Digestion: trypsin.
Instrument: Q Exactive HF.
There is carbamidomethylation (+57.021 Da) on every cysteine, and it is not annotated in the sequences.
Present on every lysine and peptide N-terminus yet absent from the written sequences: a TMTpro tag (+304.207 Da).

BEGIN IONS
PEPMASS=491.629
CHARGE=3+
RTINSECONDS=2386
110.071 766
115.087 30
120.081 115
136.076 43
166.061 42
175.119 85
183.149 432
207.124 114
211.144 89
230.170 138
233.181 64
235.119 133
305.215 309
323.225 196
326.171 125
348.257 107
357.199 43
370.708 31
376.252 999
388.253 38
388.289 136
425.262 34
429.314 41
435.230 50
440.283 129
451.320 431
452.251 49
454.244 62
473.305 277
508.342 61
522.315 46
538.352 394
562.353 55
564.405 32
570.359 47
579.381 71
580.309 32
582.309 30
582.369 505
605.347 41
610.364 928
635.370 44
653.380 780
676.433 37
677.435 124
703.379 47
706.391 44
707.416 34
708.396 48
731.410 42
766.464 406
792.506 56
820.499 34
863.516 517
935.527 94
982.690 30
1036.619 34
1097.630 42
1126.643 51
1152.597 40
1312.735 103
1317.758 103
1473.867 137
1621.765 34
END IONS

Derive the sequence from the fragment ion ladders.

Precursor (3+) at m/z 491.629: neutral mass 1471.865 Da.

y fragments, read from the C-terminus, starting with one water and one proton (19.018):
y1 451.320: +432.302 = K(+304.21)
y2 538.352: +87.032 = S
y3 653.380: +115.028 = D
y4 766.464: +113.084 = L/I
y5 863.516: +97.052 = P
y7 1097.630: +234.114 = maybe A + Y, or F + S, or H + P; order not shown
Gap from the last y ion to MH+: 375.24 = A with the terminal +304.21

b ladder from the N-terminus, baseline proton = 1.007:
b1 376.252: +375.245 = A with the terminal +304.21
b2 473.305: +97.053 = P
b3 610.364: +137.059 = H
b4 707.416: +97.052 = P
b5 820.499: +113.083 = L/I
b6 935.527: +115.028 = D
What is left from the last b ion to MH+ less water: 519.33 = maybe K(+304.21) + S; order not shown

Spectrum assigned to APHPLDSK (calc. 1471.864 Da). Caveat: nothing in these steps tells L from I.

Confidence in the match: 99%
Assignments: 110.071 is imm H, 183.149 is internal-PL-CO, 207.124 is internal-PH-CO, 211.144 is internal-PL, 235.119 is internal-PH, 305.215 is intact tag, 326.171 is internal-PLD, 348.257 is a(1)+, 376.252 is b(1)+, 451.320 is y(1)+, 473.305 is b(2)+, 538.352 is y(2)+, 582.369 is a(3)+, 610.364 is b(3)+, 635.370 is y(3)-H2O+, 653.380 is y(3)+, 707.416 is b(4)+, 766.464 is y(4)+, 792.506 is a(5)+, 820.499 is b(5)+, 863.516 is y(5)+, 935.527 is b(6)+, 1097.630 is y(7)+